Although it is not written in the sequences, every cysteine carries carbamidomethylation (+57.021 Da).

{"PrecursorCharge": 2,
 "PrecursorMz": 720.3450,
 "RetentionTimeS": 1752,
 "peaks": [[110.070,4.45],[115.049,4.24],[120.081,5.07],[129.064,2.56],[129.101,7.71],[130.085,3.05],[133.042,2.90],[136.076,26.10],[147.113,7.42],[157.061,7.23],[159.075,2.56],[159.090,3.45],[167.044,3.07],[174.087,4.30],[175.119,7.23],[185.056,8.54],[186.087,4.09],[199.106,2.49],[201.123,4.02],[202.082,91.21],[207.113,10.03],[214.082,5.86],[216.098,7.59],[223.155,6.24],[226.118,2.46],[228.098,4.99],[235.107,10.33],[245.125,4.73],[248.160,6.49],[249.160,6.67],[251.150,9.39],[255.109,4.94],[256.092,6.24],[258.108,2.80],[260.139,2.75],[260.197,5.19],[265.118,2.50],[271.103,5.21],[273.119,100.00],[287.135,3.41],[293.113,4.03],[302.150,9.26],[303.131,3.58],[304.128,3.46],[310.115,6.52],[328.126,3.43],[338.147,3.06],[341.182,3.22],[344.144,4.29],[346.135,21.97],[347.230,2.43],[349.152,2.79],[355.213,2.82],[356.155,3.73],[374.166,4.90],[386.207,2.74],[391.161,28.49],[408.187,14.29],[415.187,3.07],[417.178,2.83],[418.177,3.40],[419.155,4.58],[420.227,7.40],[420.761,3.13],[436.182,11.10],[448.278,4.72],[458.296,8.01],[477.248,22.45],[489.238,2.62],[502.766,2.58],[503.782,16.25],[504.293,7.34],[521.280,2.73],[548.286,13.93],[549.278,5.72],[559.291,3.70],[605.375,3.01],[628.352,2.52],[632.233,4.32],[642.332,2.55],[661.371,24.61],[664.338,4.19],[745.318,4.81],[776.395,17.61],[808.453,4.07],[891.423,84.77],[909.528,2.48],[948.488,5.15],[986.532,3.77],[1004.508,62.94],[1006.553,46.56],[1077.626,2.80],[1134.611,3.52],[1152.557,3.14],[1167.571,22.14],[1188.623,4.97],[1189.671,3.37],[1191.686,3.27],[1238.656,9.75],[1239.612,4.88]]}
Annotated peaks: b(3) = 273.119 | b(2) = 202.082 | y(8) = 891.423 | y(9) = 1004.508 | imm. Y = 136.076 | y(6) = 661.371 | y(4) = 477.248 | y(10) = 1167.571 | y(7) = 776.395 | a(4) = 408.187 | y(5) = 548.286 | b(4) = 436.182 | internal AY = 235.107 | internal AY-CO = 207.113 | b(2)-NH3 = 185.056 | y(1)-H2O = 129.101 | y(1) = 147.113 | y(3) = 420.227 | b(3)-NH3 = 256.092 | y(2) = 260.197 | b(3)-H2O = 255.109 | a(3) = 245.125 | b(4)-NH3 = 419.155 | a(2) = 174.087 | internal LN[+0.9840]D = 344.144 | internal NA = 186.087 | b(4)-H2O = 418.177 | y(1)-NH3 = 130.085 | imm. C(cam) = 133.042 | internal NAY = 349.152 | internal AG = 129.064
Proposed peptides:
- SNAYLN[+0.9840]DLAGCIK (99%)
Mods: deamidation on N6
Elemental formula: C61H98N16O22S
Calculated monoisotopic mass: 1438.6762 Da
Organism: Homo sapiens
Measured neutral mass: 1438.675 Da

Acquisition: Sample origin: Homo sapiens. The sample: run type: fraction series; strain: Hep3B; material: cells; health: hepatocellular carcinoma; method: Q Exactive, data-dependent LC-MS/MS; fraction: fraction 6. Fragmentation type: HCD.